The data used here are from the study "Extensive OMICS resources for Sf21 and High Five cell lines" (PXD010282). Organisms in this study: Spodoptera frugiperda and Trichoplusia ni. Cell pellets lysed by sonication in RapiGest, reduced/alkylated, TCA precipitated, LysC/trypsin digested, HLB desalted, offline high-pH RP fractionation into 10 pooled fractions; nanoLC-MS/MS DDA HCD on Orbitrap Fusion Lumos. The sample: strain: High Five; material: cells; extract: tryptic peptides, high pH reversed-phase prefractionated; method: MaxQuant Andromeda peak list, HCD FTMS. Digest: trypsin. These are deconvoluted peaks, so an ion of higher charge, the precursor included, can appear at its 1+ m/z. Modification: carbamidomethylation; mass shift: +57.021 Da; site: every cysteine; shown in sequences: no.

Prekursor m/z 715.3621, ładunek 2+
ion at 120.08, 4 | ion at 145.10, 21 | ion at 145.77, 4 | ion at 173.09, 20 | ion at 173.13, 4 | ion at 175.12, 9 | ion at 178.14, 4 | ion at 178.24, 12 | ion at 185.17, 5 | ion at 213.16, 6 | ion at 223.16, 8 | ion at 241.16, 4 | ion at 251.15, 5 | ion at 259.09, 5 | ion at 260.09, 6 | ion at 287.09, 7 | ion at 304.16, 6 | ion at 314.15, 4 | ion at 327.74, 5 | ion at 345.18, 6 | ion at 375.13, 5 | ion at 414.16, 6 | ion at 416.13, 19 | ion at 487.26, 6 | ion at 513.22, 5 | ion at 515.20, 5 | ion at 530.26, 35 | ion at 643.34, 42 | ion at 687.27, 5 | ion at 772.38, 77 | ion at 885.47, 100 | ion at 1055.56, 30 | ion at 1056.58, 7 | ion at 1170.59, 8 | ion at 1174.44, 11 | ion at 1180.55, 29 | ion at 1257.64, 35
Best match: TASDGLLELPEER
Probability correct: 99%
Modified residues: none
Molecular formula: C60H100N16O24
Error: +0.0 ppm
Explained intensity: 71%
Backbone bonds with an ion: 9 of 12
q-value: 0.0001
Residues whose order the peaks leave open: T1-A2, G5-L6, P10-E11
Interpreted peaks:
ion at 120.08, 4 "?" | ion at 145.10, 21 "a2" | ion at 145.77, 4 "?" | ion at 173.09, 20 "b2" | ion at 173.13, 4 "?" | ion at 175.12, 9 "y1" | ion at 178.14, 4 "?" | ion at 178.24, 12 "?" | ion at 185.17, 5 "?" | ion at 213.16, 6 "?" | ion at 223.16, 8 "?" | ion at 241.16, 4 "?" | ion at 251.15, 5 "?" | ion at 259.09, 5 "internal EE" | ion at 260.09, 6 "internal SDG" | ion at 287.09, 7 "?" | ion at 304.16, 6 "y2" | ion at 314.15, 4 "?" | ion at 327.74, 5 "?" | ion at 345.18, 6 "?" | ion at 375.13, 5 "?" | ion at 414.16, 6 "b5-18" | ion at 416.13, 19 "?" | ion at 487.26, 6 "?" | ion at 513.22, 5 "y4-17" | ion at 515.20, 5 "?" | ion at 530.26, 35 "y4" | ion at 643.34, 42 "y5" | ion at 687.27, 5 "?" | ion at 772.38, 77 "y6" | ion at 885.47, 100 "y7" | ion at 1055.56, 30 "y9" | ion at 1056.58, 7 "?" | ion at 1170.59, 8 "y10" | ion at 1174.44, 11 "?" | ion at 1180.55, 29 "?" | ion at 1257.64, 35 "y11"